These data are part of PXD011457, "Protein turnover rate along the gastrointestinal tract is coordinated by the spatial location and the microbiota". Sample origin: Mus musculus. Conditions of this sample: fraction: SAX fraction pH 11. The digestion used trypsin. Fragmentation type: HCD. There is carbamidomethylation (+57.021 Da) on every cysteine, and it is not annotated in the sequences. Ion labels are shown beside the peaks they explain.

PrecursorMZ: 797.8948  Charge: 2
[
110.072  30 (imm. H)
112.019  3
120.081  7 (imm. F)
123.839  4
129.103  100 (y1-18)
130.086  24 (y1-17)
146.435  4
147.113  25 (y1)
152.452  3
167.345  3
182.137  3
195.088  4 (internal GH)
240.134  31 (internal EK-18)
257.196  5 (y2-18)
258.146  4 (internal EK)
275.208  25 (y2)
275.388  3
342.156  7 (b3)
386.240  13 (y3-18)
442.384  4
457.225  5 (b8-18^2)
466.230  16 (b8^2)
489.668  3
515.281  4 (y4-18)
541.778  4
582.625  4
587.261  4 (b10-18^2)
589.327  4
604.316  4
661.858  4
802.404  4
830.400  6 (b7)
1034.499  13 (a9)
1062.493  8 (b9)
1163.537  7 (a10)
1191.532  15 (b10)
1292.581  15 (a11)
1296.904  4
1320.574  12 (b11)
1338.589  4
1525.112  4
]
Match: FGHGRFQTMEEKK
Probability correct: 0.99
Runners-up: none in contention
Mods: none | Monoisotopic mass: 1593.7722 Da | Mass error: +1.8 ppm | Share of listed intensity explained: 86% | From protein: Large ribosomal subunit protein uL3 (Rpl3, P27659) | Position in protein: 374-386 | Taxon: Mus musculus | Precursor neutral mass: 1593.775 Da